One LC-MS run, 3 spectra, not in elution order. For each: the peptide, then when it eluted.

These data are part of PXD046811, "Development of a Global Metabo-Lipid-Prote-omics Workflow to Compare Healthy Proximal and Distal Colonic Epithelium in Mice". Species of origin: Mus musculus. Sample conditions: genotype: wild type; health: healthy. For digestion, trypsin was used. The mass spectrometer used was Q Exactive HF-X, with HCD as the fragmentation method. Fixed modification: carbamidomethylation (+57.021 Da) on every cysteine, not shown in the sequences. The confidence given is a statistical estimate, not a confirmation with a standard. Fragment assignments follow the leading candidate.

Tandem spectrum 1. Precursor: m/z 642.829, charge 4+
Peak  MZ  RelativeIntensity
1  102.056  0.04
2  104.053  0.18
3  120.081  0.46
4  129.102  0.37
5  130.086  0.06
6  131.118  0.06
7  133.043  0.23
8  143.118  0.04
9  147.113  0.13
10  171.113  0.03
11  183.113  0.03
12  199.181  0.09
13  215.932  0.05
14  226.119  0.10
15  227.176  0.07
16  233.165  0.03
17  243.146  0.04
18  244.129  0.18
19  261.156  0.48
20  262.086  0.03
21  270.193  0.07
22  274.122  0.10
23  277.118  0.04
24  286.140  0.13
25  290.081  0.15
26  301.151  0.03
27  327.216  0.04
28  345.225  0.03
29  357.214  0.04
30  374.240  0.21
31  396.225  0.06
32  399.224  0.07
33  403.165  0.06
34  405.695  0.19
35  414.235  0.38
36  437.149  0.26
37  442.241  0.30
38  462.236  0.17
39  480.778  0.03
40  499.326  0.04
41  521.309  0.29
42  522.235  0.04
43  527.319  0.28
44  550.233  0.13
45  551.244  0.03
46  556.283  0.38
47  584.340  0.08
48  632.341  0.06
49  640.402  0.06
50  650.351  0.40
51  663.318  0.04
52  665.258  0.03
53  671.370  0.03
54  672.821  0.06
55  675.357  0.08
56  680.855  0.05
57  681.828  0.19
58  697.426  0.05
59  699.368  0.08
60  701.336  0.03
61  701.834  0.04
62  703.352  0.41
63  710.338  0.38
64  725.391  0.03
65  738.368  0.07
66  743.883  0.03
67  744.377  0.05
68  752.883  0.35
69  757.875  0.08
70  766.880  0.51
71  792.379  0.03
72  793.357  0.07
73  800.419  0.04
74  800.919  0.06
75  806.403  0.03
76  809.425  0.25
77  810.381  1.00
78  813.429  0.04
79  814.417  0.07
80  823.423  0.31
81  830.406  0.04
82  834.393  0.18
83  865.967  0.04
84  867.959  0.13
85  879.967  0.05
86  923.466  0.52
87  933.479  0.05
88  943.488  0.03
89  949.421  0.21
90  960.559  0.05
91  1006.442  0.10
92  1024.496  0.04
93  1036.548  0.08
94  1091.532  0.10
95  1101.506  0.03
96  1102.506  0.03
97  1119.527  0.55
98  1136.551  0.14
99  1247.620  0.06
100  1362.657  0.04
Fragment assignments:
147.113: y1
261.156: y2
374.240: y3
521.309: y4
650.351: y5
810.381: y6
405.695: y6^2
923.466: y7
462.236: y7^2
1036.548: y8
725.391: y12^2
867.959: y15^2
933.479: y16^2
270.193: b2
327.216: b3
442.241: b4
556.283: b5
703.352: b6
834.393: b7
949.421: b8
1006.442: b9
1119.527: b10
1247.620: b11
1362.657: b12
681.828: b12^2
710.338: b13^2
766.880: b14^2
823.423: b15^2
879.967: b16^2
1024.496: b18^2
129.102: y1-H2O
130.086: y1-NH3
243.146: y2-H2O
244.129: y2-NH3
357.214: y3-NH3
632.341: y5-H2O
793.357: y6-NH3
1101.506: b10-H2O
1102.506: b10-NH3
672.821: b12-H2O^2
701.336: b13-H2O^2
757.875: b14-H2O^2
814.417: b15-H2O^2
675.357: a6
806.403: a7
1091.532: a10
143.118: internal IG-CO
171.113: internal IG
199.181: internal II-CO
227.176: internal II
262.086: internal CE-CO
274.122: internal LC
277.118: internal EF
286.140: internal IGN[Deamidated]
290.081: internal CE
301.151: internal KDG
399.224: internal DGII
403.165: internal LCE
414.235: internal DGLK
437.149: internal CEF
550.233: internal LCEF
102.056: imm E
104.053: imm M
120.081: imm F
133.043: imm C(cam)
701.834: b13-H2O^2 iso1
Match: RIGN[Deamidated]NFMDGLKDGIILCEFINK (95%); RIGNN[Deamidated]FMDGLKDGIILCEFINK (5%)
Too few site-determining ions to place the modification firmly.
Eluted at 111.3 min

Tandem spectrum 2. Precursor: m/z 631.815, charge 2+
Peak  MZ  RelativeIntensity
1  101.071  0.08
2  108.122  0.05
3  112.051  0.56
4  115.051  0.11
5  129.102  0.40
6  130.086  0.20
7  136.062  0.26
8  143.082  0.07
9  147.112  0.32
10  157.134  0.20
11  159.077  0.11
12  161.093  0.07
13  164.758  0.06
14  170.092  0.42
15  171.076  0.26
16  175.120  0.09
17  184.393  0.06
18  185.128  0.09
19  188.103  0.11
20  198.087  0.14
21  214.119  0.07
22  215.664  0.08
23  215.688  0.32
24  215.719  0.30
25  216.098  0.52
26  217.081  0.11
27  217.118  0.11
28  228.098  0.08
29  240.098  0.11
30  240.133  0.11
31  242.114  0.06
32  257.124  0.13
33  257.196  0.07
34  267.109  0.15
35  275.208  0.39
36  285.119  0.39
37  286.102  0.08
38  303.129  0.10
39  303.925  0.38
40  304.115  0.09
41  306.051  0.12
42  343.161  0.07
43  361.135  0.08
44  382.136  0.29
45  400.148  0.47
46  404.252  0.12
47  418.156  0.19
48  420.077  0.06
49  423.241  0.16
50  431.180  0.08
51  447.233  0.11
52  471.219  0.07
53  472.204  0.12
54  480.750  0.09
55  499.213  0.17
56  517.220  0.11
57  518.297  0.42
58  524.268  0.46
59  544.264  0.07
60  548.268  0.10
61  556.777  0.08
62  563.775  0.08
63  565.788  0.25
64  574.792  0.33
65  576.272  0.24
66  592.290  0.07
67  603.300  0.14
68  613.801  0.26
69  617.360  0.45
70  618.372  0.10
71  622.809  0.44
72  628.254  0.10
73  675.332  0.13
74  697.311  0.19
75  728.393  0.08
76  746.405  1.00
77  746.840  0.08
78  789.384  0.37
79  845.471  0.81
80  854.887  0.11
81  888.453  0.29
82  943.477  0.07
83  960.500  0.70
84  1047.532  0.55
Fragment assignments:
147.112: y1
275.208: y2
404.252: y3
518.297: y4
617.360: y5
746.405: y6
845.471: y7
423.241: y7^2
960.500: y8
480.750: y8^2
1047.532: y9
524.268: y9^2
574.792: y10^2
603.300: y11^2
115.051: b2
216.098: b3
303.129: b4
418.156: b5
517.220: b6
129.102: y1-H2O
130.086: y1-NH3
257.196: y2-H2O
728.393: y6-H2O
943.477: y8-NH3
565.788: y10-H2O^2
198.087: b3-H2O
285.119: b4-H2O
400.148: b5-H2O
499.213: b6-H2O
628.254: b7-H2O
188.103: a3
622.809: prec-H2O^2
159.077: internal GT
214.119: internal VN
286.102: internal TSD-H2O
304.115: internal TSD
343.161: internal EVN
361.135: internal GTSD
431.180: internal SDVE
472.204: internal EVNE
Match: GGTSDVEVNEKK (99%)
Eluted at 29.3 min

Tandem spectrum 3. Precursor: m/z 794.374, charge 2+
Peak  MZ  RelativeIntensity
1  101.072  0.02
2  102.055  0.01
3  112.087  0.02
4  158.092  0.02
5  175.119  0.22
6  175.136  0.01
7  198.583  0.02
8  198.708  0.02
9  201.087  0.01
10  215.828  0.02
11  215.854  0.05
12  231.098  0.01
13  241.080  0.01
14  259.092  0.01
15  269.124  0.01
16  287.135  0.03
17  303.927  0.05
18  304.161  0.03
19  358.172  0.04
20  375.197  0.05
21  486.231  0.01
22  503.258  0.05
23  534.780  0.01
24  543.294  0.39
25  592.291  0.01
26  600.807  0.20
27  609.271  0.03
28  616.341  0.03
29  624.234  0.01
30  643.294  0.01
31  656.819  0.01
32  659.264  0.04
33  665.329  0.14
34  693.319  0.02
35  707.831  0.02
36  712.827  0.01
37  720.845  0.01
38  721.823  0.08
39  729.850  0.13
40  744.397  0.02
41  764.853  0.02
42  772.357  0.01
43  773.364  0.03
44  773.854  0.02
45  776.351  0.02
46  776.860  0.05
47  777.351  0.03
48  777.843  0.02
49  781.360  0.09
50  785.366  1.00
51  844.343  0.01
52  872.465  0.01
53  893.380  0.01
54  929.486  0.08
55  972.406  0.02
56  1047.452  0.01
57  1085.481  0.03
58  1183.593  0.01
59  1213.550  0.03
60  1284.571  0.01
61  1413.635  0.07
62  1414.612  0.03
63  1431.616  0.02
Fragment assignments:
175.119: y1
304.161: y2
375.197: y3
503.258: y4
616.341: y5
744.397: y6
872.465: y7
929.486: y8
543.294: y9^2
600.807: y10^2
665.329: y11^2
729.850: y12^2
259.092: b2
659.264: b5
844.343: b7
972.406: b8
1085.481: b9
1213.550: b10
1284.571: b11
1413.635: b12
158.092: y1-NH3
287.135: y2-NH3
358.172: y3-NH3
486.231: y4-NH3
534.780: y9-NH3^2
1183.593: y10-NH3
592.291: y10-NH3^2
656.819: y11-NH3^2
720.845: y12-H2O^2
241.080: b2-H2O
102.055: a1
231.098: a2
785.366: prec-H2O^2
201.087: internal AE
101.072: imm Q
112.087: imm R-NH3
Match: EEEDRGQQLQAER (99%)
Eluted at 37.6 min